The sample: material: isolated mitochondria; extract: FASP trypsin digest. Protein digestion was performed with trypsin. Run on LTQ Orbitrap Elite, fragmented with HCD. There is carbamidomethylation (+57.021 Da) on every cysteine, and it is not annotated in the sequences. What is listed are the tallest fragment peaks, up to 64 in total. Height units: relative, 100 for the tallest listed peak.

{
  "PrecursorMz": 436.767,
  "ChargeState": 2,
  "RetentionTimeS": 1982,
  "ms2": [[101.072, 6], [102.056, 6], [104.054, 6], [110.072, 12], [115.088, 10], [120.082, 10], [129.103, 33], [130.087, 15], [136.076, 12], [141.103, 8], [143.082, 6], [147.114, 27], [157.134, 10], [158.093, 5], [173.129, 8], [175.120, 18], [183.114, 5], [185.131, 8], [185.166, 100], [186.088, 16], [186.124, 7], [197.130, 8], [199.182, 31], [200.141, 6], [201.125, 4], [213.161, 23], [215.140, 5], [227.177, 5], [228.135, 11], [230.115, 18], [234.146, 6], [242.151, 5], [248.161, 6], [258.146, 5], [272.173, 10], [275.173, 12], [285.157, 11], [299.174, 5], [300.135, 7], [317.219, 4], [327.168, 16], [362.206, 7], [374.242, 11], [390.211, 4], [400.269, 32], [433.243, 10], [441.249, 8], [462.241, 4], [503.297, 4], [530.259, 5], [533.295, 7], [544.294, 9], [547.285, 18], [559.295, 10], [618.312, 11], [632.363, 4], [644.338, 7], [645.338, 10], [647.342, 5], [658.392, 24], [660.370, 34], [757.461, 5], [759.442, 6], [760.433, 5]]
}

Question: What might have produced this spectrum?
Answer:
1. LVINANTK - confident, 99%

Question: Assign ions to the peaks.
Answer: 185.17 a2 | 660.37 y6 | 129.10 y1-H2O | 147.11 y1 | 213.16 b2 | 547.29 y5 | 130.09 y1-NH3 | 433.24 y4 | 362.21 y3 | 248.16 y2 | 759.44 y7 | 299.17 internal-INA | 530.26 y5-NH3
Probably co-isolated: LVGQVVGAK (2+), giving 275.17 y3 | 374.24 y4 | 658.39 y7 | 757.46 y8